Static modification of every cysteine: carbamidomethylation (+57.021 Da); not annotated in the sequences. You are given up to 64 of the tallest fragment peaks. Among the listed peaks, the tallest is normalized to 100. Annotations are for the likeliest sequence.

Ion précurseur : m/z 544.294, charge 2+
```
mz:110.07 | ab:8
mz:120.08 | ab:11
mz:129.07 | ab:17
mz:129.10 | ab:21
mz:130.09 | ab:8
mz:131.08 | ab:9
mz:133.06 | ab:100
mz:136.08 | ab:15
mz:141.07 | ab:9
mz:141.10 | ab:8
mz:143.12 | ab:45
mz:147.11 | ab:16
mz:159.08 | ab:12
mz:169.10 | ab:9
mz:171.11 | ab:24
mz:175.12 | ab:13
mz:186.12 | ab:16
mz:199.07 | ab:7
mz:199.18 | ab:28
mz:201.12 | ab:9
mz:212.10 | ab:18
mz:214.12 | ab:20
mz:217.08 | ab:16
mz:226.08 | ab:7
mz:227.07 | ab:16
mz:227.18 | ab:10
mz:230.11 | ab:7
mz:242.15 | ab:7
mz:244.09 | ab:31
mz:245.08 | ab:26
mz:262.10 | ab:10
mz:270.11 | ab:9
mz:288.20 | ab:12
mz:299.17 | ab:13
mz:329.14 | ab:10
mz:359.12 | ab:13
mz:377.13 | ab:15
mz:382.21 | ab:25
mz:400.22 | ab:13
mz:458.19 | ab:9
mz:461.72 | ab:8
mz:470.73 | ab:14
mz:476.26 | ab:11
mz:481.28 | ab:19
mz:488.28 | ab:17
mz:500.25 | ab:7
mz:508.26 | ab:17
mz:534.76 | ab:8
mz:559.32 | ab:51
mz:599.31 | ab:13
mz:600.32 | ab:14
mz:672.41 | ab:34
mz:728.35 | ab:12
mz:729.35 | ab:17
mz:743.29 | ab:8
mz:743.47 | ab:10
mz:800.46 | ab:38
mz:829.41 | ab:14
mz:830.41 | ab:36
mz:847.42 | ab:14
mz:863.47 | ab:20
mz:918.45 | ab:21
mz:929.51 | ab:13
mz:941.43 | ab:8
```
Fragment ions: 131.08 [a2]; 141.07 [b2-H2O]; 159.08 [b2]; 175.12 [y1]; 270.11 [b3-H2O]; 400.22 [y3-NH3]; 488.28 [y4]; 559.32 [y5]; 672.41 [y6]; 800.46 [y8]; 929.51 [y9]
First choice: ASEGAIAAIER, 90%
Modifications: none
Calculated mass: 1086.5669 Da
Cleavages seen: 6 of 10
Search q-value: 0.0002
Observed mass: 1086.573 Da

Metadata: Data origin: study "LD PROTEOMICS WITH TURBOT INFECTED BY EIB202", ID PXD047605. Species: Scophthalmus maximus. Sample details: material: liver lipid droplets; time: 48 hours post-injection; treatment: PBS injection (control). Digest: trypsin. Fragmentation was carried out by HCD, with Q Exactive HF as the instrument.